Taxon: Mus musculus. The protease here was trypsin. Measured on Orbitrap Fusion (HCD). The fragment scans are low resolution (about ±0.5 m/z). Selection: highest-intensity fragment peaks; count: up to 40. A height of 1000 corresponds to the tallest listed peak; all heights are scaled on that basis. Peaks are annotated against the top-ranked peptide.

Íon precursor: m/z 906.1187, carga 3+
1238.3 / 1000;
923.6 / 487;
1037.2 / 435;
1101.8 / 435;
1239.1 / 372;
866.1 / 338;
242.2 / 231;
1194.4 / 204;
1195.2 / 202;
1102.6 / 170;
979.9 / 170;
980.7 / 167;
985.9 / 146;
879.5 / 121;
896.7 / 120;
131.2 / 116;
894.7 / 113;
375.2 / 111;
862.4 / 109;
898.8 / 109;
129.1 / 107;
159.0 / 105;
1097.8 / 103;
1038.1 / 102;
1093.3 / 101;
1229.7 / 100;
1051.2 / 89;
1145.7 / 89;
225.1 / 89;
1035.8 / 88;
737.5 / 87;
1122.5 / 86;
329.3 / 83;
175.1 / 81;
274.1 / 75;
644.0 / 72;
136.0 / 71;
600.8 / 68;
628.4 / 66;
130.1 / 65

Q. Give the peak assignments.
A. 175.1 y1 +R, 375.2 y3 +LS, 600.8 y10++, 866.1 y15++, 923.6 y16++ +D, 979.9 y17++ +L, 1037.2 y18++ +N, 1101.8 y19++ +E, 1194.4 y20++ +W, 1238.3 y21++ +S, 242.2 b2 +LQ, 329.3 b3 +S, 225.1 b2-NH3, 159.0 Imm-W

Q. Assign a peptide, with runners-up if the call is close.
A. LQSWENLDQTMGLNLRTPEDLSR
Confidence: secure, 99%